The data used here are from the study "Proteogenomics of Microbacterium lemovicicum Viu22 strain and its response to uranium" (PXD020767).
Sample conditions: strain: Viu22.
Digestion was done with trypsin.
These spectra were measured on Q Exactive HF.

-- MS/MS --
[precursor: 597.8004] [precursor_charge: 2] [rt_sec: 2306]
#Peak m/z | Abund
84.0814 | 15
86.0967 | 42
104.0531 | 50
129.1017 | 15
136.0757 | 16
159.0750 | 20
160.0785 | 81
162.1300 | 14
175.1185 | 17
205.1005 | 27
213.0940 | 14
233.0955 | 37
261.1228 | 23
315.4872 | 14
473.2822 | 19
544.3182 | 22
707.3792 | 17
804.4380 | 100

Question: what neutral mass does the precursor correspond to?
The expression (m/z − 1.00728) × 2 evaluates to 1193.586 Da.

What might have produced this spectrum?
#1 MTGTPYAAGGIR, 99%

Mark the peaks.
[(86.0967, "imm. L/I"), (104.0531, "imm. M"), (136.0757, "imm. Y"), (159.0750, "internal TG"), (175.1185, "y1"), (205.1005, "a2"), (233.0955, "b2"), (261.1228, "internal PY"), (473.2822, "y5"), (544.3182, "y6"), (707.3792, "y7"), (804.4380, "y8")]

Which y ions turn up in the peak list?
y1, y5, y6, y7 and y8.

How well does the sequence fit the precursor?
Compared with the calculated m/z (597.8004), the error amounts to 0.0 ppm.

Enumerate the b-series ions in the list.
b2.